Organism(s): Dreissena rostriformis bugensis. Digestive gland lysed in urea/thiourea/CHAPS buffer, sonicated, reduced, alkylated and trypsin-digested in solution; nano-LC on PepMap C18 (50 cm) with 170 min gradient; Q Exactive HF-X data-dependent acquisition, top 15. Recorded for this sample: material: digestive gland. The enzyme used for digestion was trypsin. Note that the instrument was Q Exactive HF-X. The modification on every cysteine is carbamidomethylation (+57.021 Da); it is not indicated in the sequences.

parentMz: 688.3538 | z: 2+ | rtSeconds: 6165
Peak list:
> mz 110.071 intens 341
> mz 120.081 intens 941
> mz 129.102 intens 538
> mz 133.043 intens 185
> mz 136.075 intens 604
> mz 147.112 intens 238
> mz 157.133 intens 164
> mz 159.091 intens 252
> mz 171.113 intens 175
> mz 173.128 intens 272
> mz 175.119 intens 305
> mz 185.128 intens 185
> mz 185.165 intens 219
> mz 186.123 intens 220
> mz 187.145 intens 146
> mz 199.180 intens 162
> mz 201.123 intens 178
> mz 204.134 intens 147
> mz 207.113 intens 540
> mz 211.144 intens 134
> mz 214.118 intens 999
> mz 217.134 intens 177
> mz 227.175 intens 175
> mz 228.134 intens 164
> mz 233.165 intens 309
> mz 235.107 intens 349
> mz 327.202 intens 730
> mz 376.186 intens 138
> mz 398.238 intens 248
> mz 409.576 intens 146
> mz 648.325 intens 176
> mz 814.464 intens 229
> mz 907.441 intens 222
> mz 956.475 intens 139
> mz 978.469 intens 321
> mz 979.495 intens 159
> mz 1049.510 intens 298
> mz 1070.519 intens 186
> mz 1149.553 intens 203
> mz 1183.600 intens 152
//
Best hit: [+43.0058]-GILAADESTGTIGK
Est. probability: 40%
Observed mass: 1374.693 Da
Labelled peaks: 129.102 is y1-H2O, 147.112 is y1, 186.123 is a2, 204.134 is y2, 214.118 is b2, 327.202 is b3, 398.238 is b4, 907.441 is y9, 978.469 is y10, 1049.510 is y11